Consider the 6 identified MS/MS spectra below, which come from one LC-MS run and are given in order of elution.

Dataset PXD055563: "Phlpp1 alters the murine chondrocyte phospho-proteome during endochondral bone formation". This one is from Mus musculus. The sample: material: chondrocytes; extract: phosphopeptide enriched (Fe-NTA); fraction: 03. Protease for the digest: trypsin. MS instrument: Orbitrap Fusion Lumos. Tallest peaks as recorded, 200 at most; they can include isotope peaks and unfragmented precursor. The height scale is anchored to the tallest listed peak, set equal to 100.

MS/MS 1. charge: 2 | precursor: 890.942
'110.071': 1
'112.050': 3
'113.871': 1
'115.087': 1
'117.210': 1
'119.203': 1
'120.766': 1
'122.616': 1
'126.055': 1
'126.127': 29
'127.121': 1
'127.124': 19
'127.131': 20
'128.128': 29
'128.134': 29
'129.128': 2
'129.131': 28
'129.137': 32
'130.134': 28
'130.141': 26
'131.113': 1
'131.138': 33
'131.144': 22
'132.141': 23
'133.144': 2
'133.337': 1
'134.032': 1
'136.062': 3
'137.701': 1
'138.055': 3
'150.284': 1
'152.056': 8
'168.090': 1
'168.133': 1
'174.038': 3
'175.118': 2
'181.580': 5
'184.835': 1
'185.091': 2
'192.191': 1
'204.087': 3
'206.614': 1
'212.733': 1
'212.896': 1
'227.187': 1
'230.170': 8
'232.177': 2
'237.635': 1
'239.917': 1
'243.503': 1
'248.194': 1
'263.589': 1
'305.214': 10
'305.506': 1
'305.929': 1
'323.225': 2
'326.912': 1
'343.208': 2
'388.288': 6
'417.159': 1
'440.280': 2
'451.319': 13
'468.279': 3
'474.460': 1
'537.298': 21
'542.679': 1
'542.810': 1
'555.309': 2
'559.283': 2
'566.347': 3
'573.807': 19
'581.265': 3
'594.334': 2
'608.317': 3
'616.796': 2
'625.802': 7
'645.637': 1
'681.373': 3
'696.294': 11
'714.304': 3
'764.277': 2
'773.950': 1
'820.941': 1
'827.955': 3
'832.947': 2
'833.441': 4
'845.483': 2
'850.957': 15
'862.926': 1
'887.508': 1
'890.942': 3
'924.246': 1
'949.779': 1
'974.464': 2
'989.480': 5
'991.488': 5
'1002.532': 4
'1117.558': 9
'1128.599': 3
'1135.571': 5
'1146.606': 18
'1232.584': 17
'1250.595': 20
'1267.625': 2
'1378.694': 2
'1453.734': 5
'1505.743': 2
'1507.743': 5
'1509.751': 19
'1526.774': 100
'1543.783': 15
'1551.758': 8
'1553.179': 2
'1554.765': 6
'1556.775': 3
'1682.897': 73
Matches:
- [+304.2071]-YS[+79.9663]PPRDDDK[+304.2071] [0.99]
Molecular formula: C62[13C]14H120N15[15N]4O27P | Theoretical neutral mass: 1779.8690 Da | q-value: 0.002 | Neutral mass: 1779.869 Da | Order not fixed by the main ion series: P3-D6
Matched peaks: 451.319 y1; 566.347 y2; 681.373 y3; 1146.606 y7; 573.807 y7^2+; 468.279 b1; 1128.599 y7-18; 608.317 y8-98^2+; 537.298 b2-98; 887.508 b5-98; 1002.532 b6-98; 1117.558 b7-98; 559.283 b7-98^2+; 1232.584 b8-98; 616.796 b8-98^2+; 440.280 a1; 890.942 p^2+; 581.265 internal PPRDD; 696.294 internal PPRDDD; 305.214 whole tag; 126.127 reporter; 127.121 reporter; 127.124 reporter; 127.131 reporter; 128.128 reporter; 128.134 reporter; 129.128 reporter; 129.131 reporter; 129.137 reporter; 130.134 reporter; 130.141 reporter; 131.138 reporter; 131.144 reporter; 132.141 reporter; 133.144 reporter

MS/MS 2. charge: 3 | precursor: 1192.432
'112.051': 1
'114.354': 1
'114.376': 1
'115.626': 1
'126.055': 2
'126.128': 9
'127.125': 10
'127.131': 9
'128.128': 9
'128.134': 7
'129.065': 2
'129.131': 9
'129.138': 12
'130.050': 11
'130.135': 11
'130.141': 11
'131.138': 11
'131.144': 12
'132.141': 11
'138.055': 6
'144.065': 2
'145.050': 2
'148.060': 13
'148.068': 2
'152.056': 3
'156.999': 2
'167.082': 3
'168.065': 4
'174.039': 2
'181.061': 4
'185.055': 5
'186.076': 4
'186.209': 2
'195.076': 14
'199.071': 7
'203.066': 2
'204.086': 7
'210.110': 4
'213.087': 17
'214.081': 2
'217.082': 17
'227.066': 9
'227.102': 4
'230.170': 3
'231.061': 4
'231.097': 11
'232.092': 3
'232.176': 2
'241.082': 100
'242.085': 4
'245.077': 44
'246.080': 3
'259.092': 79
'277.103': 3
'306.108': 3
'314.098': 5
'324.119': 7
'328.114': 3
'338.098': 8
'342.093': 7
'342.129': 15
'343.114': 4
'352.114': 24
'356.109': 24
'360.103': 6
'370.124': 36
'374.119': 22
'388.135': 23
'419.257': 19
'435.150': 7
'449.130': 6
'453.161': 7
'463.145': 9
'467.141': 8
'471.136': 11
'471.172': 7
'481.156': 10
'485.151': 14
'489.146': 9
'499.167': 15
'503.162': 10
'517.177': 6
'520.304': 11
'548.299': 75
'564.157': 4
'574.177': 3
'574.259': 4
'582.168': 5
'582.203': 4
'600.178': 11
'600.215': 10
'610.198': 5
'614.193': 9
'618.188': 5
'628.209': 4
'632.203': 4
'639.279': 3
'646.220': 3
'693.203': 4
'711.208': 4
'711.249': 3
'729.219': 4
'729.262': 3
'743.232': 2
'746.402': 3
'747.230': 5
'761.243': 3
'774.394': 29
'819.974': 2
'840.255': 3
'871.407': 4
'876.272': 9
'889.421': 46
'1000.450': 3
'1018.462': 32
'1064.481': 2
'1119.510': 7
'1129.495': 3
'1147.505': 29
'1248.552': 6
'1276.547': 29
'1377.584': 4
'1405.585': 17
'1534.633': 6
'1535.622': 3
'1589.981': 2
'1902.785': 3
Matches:
- [+304.2071]-NEPEDEEEEEEEEEEEDDEEEEEDEE [0.90]
Molecular formula: C133[13C]7H200N28[15N]2O79 | Theoretical neutral mass: 3574.2730 Da | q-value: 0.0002 | Neutral mass: 3574.274 Da | Order not fixed by the main ion series: P3-E4, E11-D24
Matched peaks: 148.060 y1; 277.103 y2; 419.257 b1; 548.299 b2; 774.394 b4; 889.421 b5; 1018.462 b6; 1147.505 b7; 1276.547 b8; 1405.585 b9; 1534.633 b10; 130.050 y1-18; 259.092 y2-18; 374.119 y3-18; 503.162 y4-18; 632.203 y5-18; 761.243 y6-18; 871.407 b5-18; 1000.450 b6-18; 1129.495 b7-18; 520.304 a2; 746.402 a4; 1119.510 a7; 1248.552 a8; 324.119 internal PED-18; 342.093 internal EDD-18; 342.129 internal PED; 360.103 internal EDD; 370.124 internal EEE-18; 388.135 internal EEE; 471.172 internal EPED; 489.146 internal EEDD; 517.177 internal EEEE; 600.215 internal PEDEE; 126.128 reporter; 127.125 reporter; 127.131 reporter; 128.128 reporter; 128.134 reporter; 129.131 reporter; 129.138 reporter; 130.135 reporter; 130.141 reporter; 131.138 reporter; 131.144 reporter; 132.141 reporter

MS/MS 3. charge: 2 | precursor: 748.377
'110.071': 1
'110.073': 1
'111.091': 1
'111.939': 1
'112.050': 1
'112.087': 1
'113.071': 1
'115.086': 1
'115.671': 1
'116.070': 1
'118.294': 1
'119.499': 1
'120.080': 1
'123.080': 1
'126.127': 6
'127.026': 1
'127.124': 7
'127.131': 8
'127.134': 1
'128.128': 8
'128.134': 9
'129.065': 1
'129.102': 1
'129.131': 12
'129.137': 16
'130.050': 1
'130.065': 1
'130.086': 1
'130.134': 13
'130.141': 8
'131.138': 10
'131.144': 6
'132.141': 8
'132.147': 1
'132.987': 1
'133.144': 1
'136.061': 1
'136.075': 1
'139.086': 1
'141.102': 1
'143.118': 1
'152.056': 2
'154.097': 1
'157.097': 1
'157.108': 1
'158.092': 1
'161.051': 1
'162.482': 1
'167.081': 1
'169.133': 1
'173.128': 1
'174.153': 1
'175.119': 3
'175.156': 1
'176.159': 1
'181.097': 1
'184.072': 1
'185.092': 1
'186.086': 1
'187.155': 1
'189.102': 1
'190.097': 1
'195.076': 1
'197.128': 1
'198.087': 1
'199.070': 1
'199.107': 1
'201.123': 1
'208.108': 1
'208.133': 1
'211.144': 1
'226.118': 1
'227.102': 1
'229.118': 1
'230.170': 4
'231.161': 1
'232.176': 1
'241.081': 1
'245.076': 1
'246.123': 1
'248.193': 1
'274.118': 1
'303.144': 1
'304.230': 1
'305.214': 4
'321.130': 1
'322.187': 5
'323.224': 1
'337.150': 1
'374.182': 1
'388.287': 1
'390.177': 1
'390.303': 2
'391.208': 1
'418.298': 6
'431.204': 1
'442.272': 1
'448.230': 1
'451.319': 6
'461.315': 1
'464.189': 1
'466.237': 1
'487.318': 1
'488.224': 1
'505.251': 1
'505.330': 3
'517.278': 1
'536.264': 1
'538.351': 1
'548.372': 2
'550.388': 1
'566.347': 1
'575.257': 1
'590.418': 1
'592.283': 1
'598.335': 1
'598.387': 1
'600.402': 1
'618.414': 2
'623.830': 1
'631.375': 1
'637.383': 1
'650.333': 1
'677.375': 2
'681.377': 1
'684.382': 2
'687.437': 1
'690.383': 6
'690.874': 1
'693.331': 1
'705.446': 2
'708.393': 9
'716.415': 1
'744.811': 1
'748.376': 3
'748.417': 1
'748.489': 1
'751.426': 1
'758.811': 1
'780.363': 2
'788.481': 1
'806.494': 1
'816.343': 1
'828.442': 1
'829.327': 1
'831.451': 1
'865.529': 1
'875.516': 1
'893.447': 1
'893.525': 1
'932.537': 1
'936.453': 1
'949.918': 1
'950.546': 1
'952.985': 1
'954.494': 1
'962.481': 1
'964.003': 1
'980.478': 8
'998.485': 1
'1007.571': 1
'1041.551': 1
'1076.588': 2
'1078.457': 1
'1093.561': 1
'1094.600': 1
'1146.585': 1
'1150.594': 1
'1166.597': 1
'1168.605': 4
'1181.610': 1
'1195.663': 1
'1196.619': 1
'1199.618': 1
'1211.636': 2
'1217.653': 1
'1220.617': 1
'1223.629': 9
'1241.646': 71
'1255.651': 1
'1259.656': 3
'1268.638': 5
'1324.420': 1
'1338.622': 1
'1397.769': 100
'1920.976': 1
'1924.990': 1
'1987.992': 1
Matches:
- [+304.2071]-ISISTSGGS[+79.9663]FR [0.85]
Molecular formula: C55[13C]7H104N15[15N]2O23P | Theoretical neutral mass: 1494.7404 Da | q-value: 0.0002 | Neutral mass: 1494.739 Da | Order not fixed by the main ion series: none
Matched peaks: 175.119 y1; 322.187 y2; 1078.457 y10; 418.298 b1; 505.330 b2; 618.414 b3; 705.446 b4; 806.494 b5; 893.525 b6; 950.546 b7; 1007.571 b8; 157.108 y1-18; 158.092 y1-17; 391.208 y3-98; 448.230 y4-98; 505.251 y5-98; 592.283 y6-98; 693.331 y7-98; 780.363 y8-98; 893.447 y9-98; 980.478 y10-98; 487.318 b2-18; 600.402 b3-18; 687.437 b4-18; 788.481 b5-18; 875.516 b6-18; 932.537 b7-18; 1076.588 b9-98; 390.303 a1; 590.418 a3; 865.529 a6; 748.376 p^2+; 112.087 R-17 immonium; 120.080 F immonium; 305.214 whole tag; 126.127 reporter; 127.124 reporter; 127.131 reporter; 127.134 reporter; 128.128 reporter; 128.134 reporter; 129.131 reporter; 129.137 reporter; 130.134 reporter; 130.141 reporter; 131.138 reporter; 131.144 reporter; 132.141 reporter; 132.147 reporter; 133.144 reporter

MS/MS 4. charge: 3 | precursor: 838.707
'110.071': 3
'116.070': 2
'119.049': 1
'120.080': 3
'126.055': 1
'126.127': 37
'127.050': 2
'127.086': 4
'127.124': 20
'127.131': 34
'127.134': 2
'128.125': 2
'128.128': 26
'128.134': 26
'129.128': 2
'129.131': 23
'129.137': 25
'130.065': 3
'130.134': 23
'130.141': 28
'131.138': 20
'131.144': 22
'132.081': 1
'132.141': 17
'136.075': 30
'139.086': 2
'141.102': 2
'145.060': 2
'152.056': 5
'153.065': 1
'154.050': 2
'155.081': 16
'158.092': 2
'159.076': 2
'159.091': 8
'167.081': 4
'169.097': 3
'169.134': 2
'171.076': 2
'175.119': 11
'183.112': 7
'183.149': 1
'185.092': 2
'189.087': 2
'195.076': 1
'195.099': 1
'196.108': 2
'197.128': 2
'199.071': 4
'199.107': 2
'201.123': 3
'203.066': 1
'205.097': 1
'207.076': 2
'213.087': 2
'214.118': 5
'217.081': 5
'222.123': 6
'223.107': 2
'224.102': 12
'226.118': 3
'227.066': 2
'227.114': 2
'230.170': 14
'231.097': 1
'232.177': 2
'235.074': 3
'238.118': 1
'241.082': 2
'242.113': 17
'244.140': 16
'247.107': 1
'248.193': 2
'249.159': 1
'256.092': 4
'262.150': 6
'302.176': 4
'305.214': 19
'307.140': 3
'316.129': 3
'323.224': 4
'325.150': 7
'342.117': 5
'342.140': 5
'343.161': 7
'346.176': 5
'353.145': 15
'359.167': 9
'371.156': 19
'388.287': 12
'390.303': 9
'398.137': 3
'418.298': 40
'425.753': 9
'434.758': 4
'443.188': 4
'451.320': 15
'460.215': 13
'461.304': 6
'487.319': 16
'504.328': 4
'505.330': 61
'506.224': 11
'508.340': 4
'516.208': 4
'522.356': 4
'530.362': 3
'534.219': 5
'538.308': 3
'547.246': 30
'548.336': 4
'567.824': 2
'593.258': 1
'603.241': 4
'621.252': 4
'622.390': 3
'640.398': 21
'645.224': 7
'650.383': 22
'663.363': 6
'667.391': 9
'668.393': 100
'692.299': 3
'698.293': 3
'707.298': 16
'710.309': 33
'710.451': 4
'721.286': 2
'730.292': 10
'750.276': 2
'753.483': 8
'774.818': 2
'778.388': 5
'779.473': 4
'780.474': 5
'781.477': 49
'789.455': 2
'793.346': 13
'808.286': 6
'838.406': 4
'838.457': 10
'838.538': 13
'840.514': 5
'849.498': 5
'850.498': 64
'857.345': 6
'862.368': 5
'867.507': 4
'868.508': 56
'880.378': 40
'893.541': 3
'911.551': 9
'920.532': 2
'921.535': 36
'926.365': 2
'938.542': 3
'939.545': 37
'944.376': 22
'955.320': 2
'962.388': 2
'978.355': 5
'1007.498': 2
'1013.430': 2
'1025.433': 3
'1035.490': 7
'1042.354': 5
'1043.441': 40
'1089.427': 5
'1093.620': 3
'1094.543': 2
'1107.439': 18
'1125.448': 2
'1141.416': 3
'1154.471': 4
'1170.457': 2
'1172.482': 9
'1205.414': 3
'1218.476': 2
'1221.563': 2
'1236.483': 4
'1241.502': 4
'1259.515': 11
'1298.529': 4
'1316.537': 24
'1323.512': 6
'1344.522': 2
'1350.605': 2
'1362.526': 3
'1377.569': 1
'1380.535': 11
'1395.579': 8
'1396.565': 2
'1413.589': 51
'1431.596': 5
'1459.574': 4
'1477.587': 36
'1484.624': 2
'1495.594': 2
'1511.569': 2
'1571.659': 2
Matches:
- [+304.2071]-LSYLSAPGSEYSM[+15.9949]YSTDS[+79.9663]R [0.99]
Molecular formula: C99[13C]7H162N23[15N]2O41PS | Theoretical neutral mass: 2513.0994 Da | Neutral mass: 2513.099 Da | Order not fixed by the main ion series: P7-G8, S9-E10, S15-D17
Matched peaks: 175.119 y1; 342.117 y2; 645.224 y5; 808.286 y6; 955.320 y7; 1042.354 y8; 1205.414 y9; 418.298 b1; 505.330 b2; 668.393 b3; 781.477 b4; 868.508 b5; 939.545 b6; 1093.620 b8; 158.092 y1-17; 244.140 y2-98; 359.167 y3-98; 460.215 y4-98; 547.246 y5-98; 710.309 y6-98; 857.345 y7-98; 944.376 y8-98; 978.355 y8-64; 1107.439 y9-98; 1141.416 y9-64; 1236.483 y10-98; 1323.512 y11-98; 1380.535 y12-98; 1477.587 y13-98; 1511.569 y13-64; 774.818 y14-98^2+; 487.319 b2-18; 650.383 b3-18; 850.498 b5-18; 921.535 b6-18; 390.303 a1; 640.398 a3; 753.483 a4; 840.514 a5; 911.551 a6; 127.050 internal GS-18; 127.086 internal PG-28; 141.102 internal AP-28; 145.060 internal GS; 155.081 internal PG; 159.076 internal SA; 169.097 internal AP; 171.076 internal ST-18; 183.112 internal LS-18; 189.087 internal ST; 199.071 internal SE-18; 201.123 internal LS; 217.081 internal SE; 224.102 internal PGS-18; 226.118 internal APG; 235.074 internal SM[+15.9949]; 242.113 internal PGS; 371.156 internal PGSE; 398.137 internal YSM[+15.9949]; 534.219 internal PGSEY; 621.252 internal PGSEYS; 136.075 Y immonium; 305.214 whole tag; 126.127 reporter; 127.124 reporter; 127.131 reporter; 127.134 reporter; 128.125 reporter; 128.128 reporter; 128.134 reporter; 129.128 reporter; 129.131 reporter; 129.137 reporter; 130.134 reporter; 130.141 reporter; 131.138 reporter; 131.144 reporter; 132.141 reporter

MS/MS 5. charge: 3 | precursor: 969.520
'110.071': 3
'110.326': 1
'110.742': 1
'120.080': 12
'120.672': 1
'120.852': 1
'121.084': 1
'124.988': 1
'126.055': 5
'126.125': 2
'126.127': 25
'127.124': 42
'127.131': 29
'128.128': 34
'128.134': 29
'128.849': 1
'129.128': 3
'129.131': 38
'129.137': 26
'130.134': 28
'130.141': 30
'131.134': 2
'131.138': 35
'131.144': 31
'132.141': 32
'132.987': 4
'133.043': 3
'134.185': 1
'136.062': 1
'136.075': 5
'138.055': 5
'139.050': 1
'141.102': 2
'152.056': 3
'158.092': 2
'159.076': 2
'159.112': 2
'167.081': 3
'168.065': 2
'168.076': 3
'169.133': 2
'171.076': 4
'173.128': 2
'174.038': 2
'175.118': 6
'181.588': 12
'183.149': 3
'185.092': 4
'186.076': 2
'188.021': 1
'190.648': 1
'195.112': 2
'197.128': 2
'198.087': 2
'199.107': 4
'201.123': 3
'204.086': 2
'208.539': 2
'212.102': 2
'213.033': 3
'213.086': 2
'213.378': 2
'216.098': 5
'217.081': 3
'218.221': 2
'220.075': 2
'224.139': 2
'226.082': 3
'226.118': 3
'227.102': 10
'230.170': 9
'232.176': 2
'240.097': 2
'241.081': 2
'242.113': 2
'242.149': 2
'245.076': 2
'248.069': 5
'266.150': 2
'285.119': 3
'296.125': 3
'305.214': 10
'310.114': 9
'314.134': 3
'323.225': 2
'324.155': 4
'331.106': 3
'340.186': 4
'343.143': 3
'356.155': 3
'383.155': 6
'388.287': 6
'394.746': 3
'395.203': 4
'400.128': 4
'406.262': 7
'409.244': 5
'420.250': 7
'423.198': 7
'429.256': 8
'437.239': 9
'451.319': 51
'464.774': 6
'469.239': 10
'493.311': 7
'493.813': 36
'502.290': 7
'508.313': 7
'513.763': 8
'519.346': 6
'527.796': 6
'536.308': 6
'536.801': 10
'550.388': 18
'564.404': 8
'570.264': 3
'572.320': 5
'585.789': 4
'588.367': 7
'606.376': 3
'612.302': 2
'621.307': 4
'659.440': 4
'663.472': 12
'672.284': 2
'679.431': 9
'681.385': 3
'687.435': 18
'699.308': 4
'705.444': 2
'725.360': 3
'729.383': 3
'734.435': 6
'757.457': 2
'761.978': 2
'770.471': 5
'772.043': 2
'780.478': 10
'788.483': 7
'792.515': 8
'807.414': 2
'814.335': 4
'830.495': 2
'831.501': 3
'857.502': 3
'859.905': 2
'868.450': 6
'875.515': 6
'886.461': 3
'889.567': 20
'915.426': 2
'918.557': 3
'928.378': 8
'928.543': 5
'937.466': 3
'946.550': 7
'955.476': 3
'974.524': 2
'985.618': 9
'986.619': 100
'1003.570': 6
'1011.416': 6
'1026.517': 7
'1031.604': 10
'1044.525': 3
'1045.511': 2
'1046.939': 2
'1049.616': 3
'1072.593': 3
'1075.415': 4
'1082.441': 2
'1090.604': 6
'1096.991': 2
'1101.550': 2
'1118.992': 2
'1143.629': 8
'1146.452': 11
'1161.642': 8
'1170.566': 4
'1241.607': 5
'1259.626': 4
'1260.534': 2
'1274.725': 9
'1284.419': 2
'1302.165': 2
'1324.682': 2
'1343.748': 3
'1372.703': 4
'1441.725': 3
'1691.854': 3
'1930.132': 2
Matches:
- [+304.2071]-TLS[+79.9663]VTSAGSALSC[+57.0215]STIPPELVK[+304.2071] [0.90]
- [+304.2071]-TLSVT[+79.9663]SAGSALSC[+57.0215]STIPPELVK[+304.2071] [0.10]
Molecular formula: C111[13C]14H215N26[15N]4O43PS | Theoretical neutral mass: 2905.5369 Da | Neutral mass: 2905.538 Da | Order not fixed by the main ion series: S3-T5, S6-A7, S9-A10, S12-I16
Matched peaks under the best match: 451.319 y1; 550.388 y2; 663.472 y3; 792.515 y4; 889.567 y5; 986.619 y6; 493.813 y6^2+; 406.262 b1; 519.346 b2; 886.461 b5; 1044.525 b7; 1101.550 b8; 1259.626 b10; 1372.703 b11; 588.367 b3-98; 687.435 b4-98; 788.483 b5-98; 868.450 b5-18; 875.515 b6-98; 955.476 b6-18; 946.550 b7-98; 1026.517 b7-18; 1003.570 b8-98; 1090.604 b9-98; 1170.566 b9-18; 1161.642 b10-98; 1241.607 b10-18; 1274.725 b11-98; 1441.725 b12-18; 159.076 internal SA; 173.128 internal VT-28; 195.112 internal PP; 198.087 internal SAG-18; 199.107 internal PE-28; 201.123 internal VT; 216.098 internal SAG; 220.075 internal SC[+57.0215]-28; 227.102 internal PE; 248.069 internal SC[+57.0215]; 324.155 internal PPE; 340.186 internal PEL; 409.244 internal TIPP; 437.239 internal IPPE; 536.308 internal PPELV; 133.043 C(cam) immonium; 305.214 whole tag; 126.125 reporter; 126.127 reporter; 127.124 reporter; 127.131 reporter; 128.128 reporter; 128.134 reporter; 129.128 reporter; 129.131 reporter; 129.137 reporter; 130.134 reporter; 130.141 reporter; 131.134 reporter; 131.138 reporter; 131.144 reporter; 132.141 reporter

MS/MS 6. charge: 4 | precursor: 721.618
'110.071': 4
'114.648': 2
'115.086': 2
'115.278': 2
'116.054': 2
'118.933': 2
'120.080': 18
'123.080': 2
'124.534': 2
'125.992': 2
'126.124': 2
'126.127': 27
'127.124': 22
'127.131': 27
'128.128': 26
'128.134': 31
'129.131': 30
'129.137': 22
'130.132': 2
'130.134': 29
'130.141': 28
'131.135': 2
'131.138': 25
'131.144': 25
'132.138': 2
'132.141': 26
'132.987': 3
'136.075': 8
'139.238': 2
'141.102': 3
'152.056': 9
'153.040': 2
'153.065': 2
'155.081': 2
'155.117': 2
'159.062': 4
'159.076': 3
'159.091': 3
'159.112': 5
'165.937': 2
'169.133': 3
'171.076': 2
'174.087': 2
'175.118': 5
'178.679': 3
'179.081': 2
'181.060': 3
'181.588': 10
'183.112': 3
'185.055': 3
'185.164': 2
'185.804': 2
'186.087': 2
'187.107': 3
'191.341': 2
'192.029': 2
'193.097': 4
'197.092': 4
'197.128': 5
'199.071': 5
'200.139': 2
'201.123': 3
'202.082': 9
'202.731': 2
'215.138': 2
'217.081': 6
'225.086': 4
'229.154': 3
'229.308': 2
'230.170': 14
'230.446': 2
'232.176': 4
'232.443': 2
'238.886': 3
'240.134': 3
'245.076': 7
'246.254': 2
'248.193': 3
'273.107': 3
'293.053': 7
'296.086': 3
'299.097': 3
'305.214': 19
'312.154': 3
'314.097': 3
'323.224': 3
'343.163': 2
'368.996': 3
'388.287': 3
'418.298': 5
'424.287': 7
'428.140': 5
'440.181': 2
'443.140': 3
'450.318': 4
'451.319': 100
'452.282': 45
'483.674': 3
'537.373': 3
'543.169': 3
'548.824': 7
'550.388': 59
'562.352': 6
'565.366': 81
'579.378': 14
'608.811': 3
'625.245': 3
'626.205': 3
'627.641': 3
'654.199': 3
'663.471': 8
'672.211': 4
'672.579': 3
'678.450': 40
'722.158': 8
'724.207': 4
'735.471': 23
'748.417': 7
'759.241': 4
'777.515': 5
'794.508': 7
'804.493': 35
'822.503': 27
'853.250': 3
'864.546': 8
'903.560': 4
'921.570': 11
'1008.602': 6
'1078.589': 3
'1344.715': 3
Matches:
- [+304.2071]-FIIGSVSEDNS[+79.9663]EDEISNLVK[+304.2071] [0.90]
- [+304.2071]-FIIGSVS[+79.9663]EDNSEDEISNLVK[+304.2071] [0.05]
Molecular formula: C110[13C]14H202N25[15N]4O46P | Theoretical neutral mass: 2882.4447 Da | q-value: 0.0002 | Neutral mass: 2882.443 Da | Order not fixed by the main ion series: E8-I15
Matched peaks under the best match: 451.319 y1; 550.388 y2; 663.471 y3; 777.515 y4; 864.546 y5; 452.282 b1; 565.366 b2; 678.450 b3; 735.471 b4; 822.503 b5; 921.570 b6; 1008.602 b7; 804.493 b5-18; 903.560 b6-18; 424.287 a1; 537.373 a2; 794.508 a5; 159.112 internal SV-28; 174.087 internal SN-28; 183.112 internal IS-18; 187.107 internal SV; 199.071 internal SE-18; 201.123 internal IS; 202.082 internal SN; 217.081 internal SE; 245.076 internal ED; 120.080 F immonium; 305.214 whole tag; 126.124 reporter; 126.127 reporter; 127.124 reporter; 127.131 reporter; 128.128 reporter; 128.134 reporter; 129.131 reporter; 129.137 reporter; 130.132 reporter; 130.134 reporter; 130.141 reporter; 131.135 reporter; 131.138 reporter; 131.144 reporter; 132.138 reporter; 132.141 reporter